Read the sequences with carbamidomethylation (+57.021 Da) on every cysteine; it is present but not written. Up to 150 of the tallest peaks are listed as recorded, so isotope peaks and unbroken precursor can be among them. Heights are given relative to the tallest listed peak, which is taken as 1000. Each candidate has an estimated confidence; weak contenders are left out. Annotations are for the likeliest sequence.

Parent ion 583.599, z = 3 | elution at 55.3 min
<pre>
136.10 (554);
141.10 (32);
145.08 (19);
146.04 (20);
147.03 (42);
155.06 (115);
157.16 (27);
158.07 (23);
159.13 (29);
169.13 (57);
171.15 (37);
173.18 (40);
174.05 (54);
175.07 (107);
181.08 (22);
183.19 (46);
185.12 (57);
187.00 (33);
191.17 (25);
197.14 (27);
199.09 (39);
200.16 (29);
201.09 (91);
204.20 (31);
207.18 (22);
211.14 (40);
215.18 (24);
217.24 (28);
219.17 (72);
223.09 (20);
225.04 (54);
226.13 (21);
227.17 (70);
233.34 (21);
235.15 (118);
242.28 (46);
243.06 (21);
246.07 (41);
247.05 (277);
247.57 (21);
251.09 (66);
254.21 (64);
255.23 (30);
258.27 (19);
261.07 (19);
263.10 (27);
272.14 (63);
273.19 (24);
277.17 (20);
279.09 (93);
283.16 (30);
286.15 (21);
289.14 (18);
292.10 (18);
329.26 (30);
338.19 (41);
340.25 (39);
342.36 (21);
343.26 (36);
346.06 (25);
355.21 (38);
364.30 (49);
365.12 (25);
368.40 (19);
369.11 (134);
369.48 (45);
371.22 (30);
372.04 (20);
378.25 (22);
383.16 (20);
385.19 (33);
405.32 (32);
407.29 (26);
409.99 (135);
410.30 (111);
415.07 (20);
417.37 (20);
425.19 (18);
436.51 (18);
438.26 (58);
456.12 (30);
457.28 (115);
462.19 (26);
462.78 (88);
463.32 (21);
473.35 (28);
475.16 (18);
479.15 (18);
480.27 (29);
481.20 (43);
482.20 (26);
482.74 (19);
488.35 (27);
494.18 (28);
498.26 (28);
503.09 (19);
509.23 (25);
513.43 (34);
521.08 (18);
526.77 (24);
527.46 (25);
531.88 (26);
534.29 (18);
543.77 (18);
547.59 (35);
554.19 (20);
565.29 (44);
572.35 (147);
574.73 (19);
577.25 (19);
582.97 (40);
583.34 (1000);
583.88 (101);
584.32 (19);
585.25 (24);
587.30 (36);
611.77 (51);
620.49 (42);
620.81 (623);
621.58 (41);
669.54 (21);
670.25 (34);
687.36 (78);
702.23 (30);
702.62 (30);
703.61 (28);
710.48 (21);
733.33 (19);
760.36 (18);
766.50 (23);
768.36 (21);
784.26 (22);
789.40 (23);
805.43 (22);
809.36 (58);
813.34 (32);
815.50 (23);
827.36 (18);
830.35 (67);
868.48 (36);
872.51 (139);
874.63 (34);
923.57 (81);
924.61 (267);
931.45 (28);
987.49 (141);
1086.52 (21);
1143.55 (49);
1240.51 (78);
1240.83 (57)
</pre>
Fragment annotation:
ion	m/z
y1 +R	175.07
y2 +P	272.14
y4 +GQ	457.28
y5 +D	572.35
y6 +D	687.36
y7 +K	815.50
y8 +G	872.51
y9 +D	987.49
y10 +V	1086.52
y11 +G	1143.55
y12 +P	1240.51
y12^2+	620.81
y15^2+ +DYV	809.36
b2 +MD	247.05
b3 +Y	409.99
b4 +V	509.23
y2-H2O	254.21
a2	219.17
Y immonium	136.10
Match: MDYVPGVDGKDDGQPR
P(correct): 99%
PTMs: none | Intensity explained: 32% | Backbone bonds with an ion: 14 of 15 | From protein: NAD-dependent epimerase/dehydratase domain-containing protein (AB1Y20_002882, A0AB34J9V3) | Species: Prymnesium parvum | Residues whose order the peaks leave open: G13-Q14

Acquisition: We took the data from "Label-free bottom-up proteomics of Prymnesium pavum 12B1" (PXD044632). The sample is from Prymnesium parvum. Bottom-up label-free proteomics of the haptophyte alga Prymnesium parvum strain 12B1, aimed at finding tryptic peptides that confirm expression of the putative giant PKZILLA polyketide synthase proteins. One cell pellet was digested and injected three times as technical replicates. Sample details: strain: 12B1; material: lyophilized cell pellet; extract: tryptic peptides (urea/SDS lysate). Enzyme used for proteolysis: trypsin. Fragment spectra were generated by HCD and measured on Orbitrap Fusion. Fragment masses are of low resolution, good to about 0.5 m/z.